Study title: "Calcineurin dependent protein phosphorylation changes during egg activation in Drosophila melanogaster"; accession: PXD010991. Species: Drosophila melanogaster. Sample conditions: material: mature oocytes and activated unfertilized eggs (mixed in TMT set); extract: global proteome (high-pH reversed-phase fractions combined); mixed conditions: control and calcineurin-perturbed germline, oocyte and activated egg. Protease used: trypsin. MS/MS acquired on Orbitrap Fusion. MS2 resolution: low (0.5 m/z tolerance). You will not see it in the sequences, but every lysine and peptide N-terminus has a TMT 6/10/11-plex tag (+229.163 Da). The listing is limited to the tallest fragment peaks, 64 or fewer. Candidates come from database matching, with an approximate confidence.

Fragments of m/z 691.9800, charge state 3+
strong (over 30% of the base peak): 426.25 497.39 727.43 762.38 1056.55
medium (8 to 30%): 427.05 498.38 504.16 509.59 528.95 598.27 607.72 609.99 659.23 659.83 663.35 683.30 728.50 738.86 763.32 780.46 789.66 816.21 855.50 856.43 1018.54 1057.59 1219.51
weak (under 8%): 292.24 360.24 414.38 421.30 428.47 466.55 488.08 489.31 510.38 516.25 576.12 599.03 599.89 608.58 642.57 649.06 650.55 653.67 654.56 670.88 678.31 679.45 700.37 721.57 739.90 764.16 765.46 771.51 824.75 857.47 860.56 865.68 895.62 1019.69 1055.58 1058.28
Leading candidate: NS(ph)PAT(ph)PVYQETAPGPR
Assignment confidence: 0.99
Modifications: phosphorylation on S2 and phosphorylation on T5
Elemental formula: C81[13C]4H135N22[15N]O33P2
Explained intensity: 63%
Bonds covered: 7 of 15
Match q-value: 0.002
Protein: Signal recognition particle subunit SRP72 (Srp72, Q5BHY9)
Residues: 619-634
Organism: Drosophila melanogaster
Neutral mass: 2072.918 Da
Assignments: 426.25 -> y4, 427.05 -> y4 iso1, 428.47 -> y8 2+, 497.39 -> y5, 498.38 -> y5 iso1, 528.95 -> b7 2+, 598.27 -> y6, 607.72 -> y11 2+, 727.43 -> y7, 728.50 -> y7 iso1, 738.86 -> b10 2+, 762.38 -> b5-H3PO4, 763.32 -> b5-H3PO4 iso1, 780.46 -> b11-H2O 2+, 789.66 -> b11 2+, 855.50 -> y8, 856.43 -> y8 iso1, 1018.54 -> y9, 1019.69 -> y9 iso1, 1056.55 -> b7, 1057.59 -> b7 iso1, 1219.51 -> b8